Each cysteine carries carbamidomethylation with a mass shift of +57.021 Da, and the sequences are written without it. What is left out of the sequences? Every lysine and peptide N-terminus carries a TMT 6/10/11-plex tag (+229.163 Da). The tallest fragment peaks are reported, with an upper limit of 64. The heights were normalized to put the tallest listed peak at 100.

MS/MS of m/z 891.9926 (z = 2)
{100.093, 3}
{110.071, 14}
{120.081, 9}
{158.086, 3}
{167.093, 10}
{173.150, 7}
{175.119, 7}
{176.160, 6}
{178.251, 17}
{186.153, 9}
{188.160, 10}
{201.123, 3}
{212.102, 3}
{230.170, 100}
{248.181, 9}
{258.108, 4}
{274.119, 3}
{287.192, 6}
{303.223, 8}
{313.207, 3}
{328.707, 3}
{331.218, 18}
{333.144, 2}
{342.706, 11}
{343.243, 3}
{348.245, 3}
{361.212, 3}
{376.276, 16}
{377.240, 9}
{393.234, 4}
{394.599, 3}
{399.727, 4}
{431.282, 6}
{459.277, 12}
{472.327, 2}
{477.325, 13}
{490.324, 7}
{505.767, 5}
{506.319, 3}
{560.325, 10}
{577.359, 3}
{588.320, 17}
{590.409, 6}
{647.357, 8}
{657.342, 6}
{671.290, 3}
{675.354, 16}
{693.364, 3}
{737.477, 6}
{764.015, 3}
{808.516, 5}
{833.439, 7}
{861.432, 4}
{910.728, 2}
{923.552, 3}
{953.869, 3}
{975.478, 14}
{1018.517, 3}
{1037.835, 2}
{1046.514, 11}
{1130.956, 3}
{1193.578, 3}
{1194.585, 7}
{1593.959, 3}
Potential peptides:
  TQESWNAFLTK (high)
Modified residues: only the fixed ones
Chemical formula: C76[13C]8H129N17[15N]2O23
Explained intensity: 58%
Source protein: Trafficking protein particle complex subunit 10 (TRAPPC10, P48553)
Protein positions: 175-185
Protein's organism: Homo sapiens
Measured neutral mass: 1781.971 Da
Residues the ladder does not order: none
Annotated peaks: [(120.081, "immonium F"), (230.170, "whole tag"), (303.223, "a1"), (331.218, "b1"), (376.276, "y1"), (431.282, "a2"), (459.277, "b2"), (477.325, "y2"), (560.325, "a3"), (588.320, "b3"), (590.409, "y3"), (647.357, "a4"), (657.342, "b4-H2O"), (675.354, "b4"), (737.477, "y4"), (808.516, "y5"), (833.439, "a5"), (861.432, "b5"), (975.478, "b6"), (1018.517, "a7"), (1046.514, "b7"), (1193.578, "b8")]

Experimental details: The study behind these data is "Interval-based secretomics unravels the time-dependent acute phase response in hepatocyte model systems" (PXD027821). Species: Homo sapiens. Sample details: material: secretome (cell culture supernatant). enzyme=trypsin. Instrument: Q Exactive.